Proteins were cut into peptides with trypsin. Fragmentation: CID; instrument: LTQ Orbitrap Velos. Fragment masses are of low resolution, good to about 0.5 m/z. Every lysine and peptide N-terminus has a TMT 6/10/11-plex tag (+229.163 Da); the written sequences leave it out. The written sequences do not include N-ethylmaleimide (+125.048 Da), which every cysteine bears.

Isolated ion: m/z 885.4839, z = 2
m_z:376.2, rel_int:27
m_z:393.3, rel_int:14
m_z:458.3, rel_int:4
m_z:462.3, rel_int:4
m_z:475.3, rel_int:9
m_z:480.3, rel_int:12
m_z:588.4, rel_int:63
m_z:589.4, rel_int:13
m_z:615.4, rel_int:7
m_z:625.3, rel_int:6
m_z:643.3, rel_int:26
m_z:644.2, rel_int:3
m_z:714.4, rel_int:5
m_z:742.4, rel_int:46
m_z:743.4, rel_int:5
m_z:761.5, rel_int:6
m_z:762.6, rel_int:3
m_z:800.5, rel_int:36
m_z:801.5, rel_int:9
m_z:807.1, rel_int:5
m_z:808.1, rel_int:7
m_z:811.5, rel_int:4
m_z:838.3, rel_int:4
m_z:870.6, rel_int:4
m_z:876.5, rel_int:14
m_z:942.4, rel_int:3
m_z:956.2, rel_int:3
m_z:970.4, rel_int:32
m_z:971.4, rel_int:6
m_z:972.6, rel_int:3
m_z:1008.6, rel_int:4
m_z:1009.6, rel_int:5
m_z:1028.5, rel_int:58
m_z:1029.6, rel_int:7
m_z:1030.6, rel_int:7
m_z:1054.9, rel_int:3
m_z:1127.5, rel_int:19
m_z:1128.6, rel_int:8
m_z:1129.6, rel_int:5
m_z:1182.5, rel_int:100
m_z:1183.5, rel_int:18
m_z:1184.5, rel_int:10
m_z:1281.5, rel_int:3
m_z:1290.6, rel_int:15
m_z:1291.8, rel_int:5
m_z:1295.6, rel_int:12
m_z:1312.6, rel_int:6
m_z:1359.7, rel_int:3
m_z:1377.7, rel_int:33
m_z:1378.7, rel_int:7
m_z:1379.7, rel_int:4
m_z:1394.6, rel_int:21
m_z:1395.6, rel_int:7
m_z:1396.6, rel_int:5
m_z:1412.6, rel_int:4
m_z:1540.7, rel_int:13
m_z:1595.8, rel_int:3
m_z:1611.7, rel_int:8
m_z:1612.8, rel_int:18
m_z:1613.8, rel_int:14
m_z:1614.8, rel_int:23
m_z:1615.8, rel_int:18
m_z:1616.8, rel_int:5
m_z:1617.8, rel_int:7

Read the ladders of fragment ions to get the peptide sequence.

The precursor's neutral mass is 1768.953 Da, given m/z 885.4839 and charge 2+.

y ladder, starting at 19.018 for water plus a proton, read from the C-terminus:
y1 376.2: +357.2 = K(+229.16)
y2 475.3: +99.1 = V
y3 588.4: +113.1 = L/I
y5 800.5: +212.1 = a gap consistent with D + P, or L/I + V
y6 1028.5: +228.0 = C(+125.05)
y7 1127.5: +99.0 = V
y8 1290.6: +163.1 = Y
y9 1377.7: +87.1 = S
Spacing between the final y ion and MH+: 392.3 = Y with the terminal +229.16

b ions: N-terminus first, starting mass one proton (1.007):
b1 393.3: +392.3 = Y with the terminal +229.16
b2 480.3: +87.0 = S
b3 643.3: +163.0 = Y
b4 742.4: +99.1 = V
b5 970.4: +228.0 = C(+125.05)
b7 1182.5: +212.1 = a gap consistent with D + P, or L/I + V
b8 1295.6: +113.1 = L/I
b9 1394.6: +99.0 = V
Gap between the last b ion and the whole peptide (MH+, less water): 357.3 = K(+229.16)

These steps get as far as YSYVC[212.1 Da]LVK, leaving the gaps open. Each L may be isoleucine.

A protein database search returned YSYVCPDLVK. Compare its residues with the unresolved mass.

Gap 212.1 -> PD (212.080)
Its calculated mass is 1768.948 Da, and the precursor gives 1768.953.

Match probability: 0.99
Annotation:
ion	m/z
b7	1182.5
y3	588.4
y6	1028.5
b4	742.4
y5	800.5
y9	1377.7
b5	970.4
y1	376.2
b3	643.3
b9	1394.6
y7	1127.5
b7 iso1	1183.5
y8	1290.6
b1	393.3
parent-H2O++	876.5
y3 iso1	589.4
b8	1295.6
b2	480.3
y5 iso1	801.5
y2	475.3
y7 iso1	1128.6
a3	615.4
b9 iso1	1395.6
y6 iso1	1029.6
y9 iso1	1378.7
b3-H2O	625.3
b5 iso1	971.4
a4	714.4
y8 iso1	1291.8
b4 iso1	743.4
y2-NH3	458.3
b2-H2O	462.3
a5	942.4
b3 iso1	644.2
y9-H2O	1359.7